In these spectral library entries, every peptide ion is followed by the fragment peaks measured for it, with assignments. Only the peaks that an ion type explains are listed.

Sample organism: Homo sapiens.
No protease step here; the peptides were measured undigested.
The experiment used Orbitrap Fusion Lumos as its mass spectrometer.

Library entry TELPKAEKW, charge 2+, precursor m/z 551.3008
1101.592 [1000] [precursor]
1000.547 [36] [y8]
982.532 [12] [y8-H2O]
897.503 [97] [b8]
871.503 [327] [y7]
769.408 [64] [b7]
758.419 [488] [y6]
740.408 [18] [y6-H2O]
661.366 [24] [y5]
640.365 [19] [b6]
554.329 [101] [internal PKAEK]
533.269 [25] [y4]
426.234 [27] [internal PKAE]
344.181 [49] [b3]
333.191 [21] [y2]
231.097 [271] [b2]
205.097 [58] [y1]
203.102 [74] [a2]
159.091 [28] [immonium W]
Match probability: 99%